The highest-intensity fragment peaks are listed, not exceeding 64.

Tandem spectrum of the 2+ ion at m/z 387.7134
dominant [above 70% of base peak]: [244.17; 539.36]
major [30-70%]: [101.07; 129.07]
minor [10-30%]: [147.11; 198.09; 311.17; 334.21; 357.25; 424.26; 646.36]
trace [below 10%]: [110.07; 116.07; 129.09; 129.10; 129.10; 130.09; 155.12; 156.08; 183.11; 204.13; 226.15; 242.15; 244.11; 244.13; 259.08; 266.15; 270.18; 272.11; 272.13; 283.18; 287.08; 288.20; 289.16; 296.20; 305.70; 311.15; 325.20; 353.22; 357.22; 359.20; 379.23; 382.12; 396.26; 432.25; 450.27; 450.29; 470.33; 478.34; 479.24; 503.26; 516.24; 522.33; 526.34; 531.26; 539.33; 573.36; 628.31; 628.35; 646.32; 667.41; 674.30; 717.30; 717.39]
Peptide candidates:
1. GC(cam)LSLPK	40%
2. SGVC(pam)IPK	15%
Assignments (best match): 244.17 is y2; 539.36 is y5-H2O; 357.25 is y3; 147.11 is y1; 226.15 is y2-H2O; 503.26 is a5; 270.18 is y5-H2O(2+); 130.09 is y1-NH3; 129.10 is y1-H2O; 359.20 is y6(2+); 628.31 is b6; 531.26 is b5; 717.39 is y6

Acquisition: Protease for the digest: trypsin. Fragmentation by HCD.